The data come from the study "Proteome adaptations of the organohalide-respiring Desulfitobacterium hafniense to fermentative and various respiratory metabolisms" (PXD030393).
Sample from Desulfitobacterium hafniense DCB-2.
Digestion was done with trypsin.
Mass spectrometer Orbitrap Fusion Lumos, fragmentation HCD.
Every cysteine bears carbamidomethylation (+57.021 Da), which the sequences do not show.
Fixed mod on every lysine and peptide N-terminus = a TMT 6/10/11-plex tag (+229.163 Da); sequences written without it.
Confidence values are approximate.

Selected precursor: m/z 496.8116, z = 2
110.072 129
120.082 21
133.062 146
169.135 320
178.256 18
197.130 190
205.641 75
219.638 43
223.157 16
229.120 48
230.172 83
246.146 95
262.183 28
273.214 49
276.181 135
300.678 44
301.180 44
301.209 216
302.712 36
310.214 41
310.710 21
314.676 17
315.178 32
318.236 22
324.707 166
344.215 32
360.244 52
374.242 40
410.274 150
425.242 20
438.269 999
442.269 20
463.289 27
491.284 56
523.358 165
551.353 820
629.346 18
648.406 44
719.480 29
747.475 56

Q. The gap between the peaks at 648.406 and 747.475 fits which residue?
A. Observed 99.069, residue mass 99.068, matched to valine (V).

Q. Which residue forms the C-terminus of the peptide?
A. It is asparagine (N).

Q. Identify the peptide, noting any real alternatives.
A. AHIPVLN
Probability: 0.99
Other possibilities: none

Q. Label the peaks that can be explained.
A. [(110.072, "immonium H"), (133.062, "y1"), (169.135, "internal PV-CO"), (197.130, "internal PV"), (229.120, "y2-NH3"), (230.172, "cleaved tag"), (246.146, "y2"), (273.214, "a1"), (301.209, "b1"), (310.214, "internal IPV"), (324.707, "b4^2+"), (374.242, "b5^2+"), (410.274, "a2"), (425.242, "y4-NH3"), (438.269, "b2"), (442.269, "y4"), (523.358, "a3"), (551.353, "b3"), (648.406, "b4"), (719.480, "a5"), (747.475, "b5")]